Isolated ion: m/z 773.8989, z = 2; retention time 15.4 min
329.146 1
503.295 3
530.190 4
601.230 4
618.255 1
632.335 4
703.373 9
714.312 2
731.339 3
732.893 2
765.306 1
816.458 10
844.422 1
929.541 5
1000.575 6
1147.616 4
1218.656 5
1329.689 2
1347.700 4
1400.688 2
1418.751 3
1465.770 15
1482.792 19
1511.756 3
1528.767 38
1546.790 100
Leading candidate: QAEAM(ox)ALLAEAERK, confident
Chemical formula: C64H111N19O23S; Monoisotopic mass: 1545.7821 Da; Cleavages seen: 10 of 13; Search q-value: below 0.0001; Source protein: Alpha-soluble NSF attachment protein (Napa, Q9DB05); Residues: 7-20; Measured neutral mass: 1545.783 Da; Residues the ladder does not order: Q1-A2, A11-R13
Marked peaks:
503.295  y4+
632.335  y5+
703.373  y6+
816.458  y7+
929.541  y8+
1000.575  y9+
1147.616  y10+
1218.656  y11+
1347.700  y12+
329.146  b3+
618.255  b6+
731.339  b7+
844.422  b8+
1400.688  b13+
1329.689  y12-H2O+
530.190  b5-NH3+
601.230  b6-NH3+
714.312  b7-NH3+
1546.790  prec+

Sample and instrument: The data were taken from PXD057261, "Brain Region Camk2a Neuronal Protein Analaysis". This one is from Mus musculus. Conditions of this sample: extract: BONCAT-labelled protein enrichment (DBCO beads). Enzymatic digestion was performed using trypsin. Data were collected on timsTOF Pro.